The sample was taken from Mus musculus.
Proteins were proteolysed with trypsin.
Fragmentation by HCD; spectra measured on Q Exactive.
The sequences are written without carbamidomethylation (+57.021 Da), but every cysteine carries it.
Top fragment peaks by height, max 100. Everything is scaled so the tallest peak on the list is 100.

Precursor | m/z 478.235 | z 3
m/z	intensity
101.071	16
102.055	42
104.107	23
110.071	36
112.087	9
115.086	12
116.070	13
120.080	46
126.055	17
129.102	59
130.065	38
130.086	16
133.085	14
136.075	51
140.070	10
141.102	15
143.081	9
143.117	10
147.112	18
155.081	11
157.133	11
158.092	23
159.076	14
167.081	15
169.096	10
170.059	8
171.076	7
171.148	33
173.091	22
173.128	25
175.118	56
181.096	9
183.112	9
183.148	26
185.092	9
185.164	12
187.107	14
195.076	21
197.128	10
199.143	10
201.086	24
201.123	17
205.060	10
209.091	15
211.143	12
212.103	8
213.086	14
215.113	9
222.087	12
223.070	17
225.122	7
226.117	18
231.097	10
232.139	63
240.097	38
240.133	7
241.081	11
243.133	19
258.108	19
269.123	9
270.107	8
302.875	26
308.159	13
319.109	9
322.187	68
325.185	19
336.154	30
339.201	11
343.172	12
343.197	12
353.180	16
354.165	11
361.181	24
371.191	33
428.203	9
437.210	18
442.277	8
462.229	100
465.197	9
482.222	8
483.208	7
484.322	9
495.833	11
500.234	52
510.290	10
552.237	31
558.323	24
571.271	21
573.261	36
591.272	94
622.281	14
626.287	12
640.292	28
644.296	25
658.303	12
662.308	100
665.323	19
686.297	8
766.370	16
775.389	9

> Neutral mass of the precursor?
Computed: 1431.683 Da. Method: (m/z − 1.00728) × 3.

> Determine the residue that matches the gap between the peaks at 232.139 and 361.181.
Taking the difference yields 129.042, in agreement with glutamate (E), residue mass 129.043.

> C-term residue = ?
The residue is arginine (R).

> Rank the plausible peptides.
(ac)-QSLEASLAETEGR (highly likely, 90%)

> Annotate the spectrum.
Q immonium 101.07 | E immonium 102.06 | R-NH3 immonium 112.09 | a1 143.08 | y1-NH3 158.09 | b1 171.08 | y1 175.12 | y3^2 181.10 | y2-NH3 215.11 | y2 232.14 | b2-H2O 240.10 | b2-NH3 241.08 | b2 258.11 | y3-H2O 343.17 | a3 343.20 | b3-H2O 353.18 | b3-NH3 354.17 | y3 361.18 | b3 371.19 | y4 462.23 | b4-H2O 482.22 | b4-NH3 483.21 | b4 500.23 | b5 571.27 | y5-H2O 573.26 | y5 591.27 | b6-H2O 640.29 | y6-H2O 644.30 | b6 658.30 | y6 662.31 | y7 775.39

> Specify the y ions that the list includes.
y1, y2, y3, y4, y5, y6 and y7.

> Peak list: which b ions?
b1, b2, b3, b4, b5 and b6.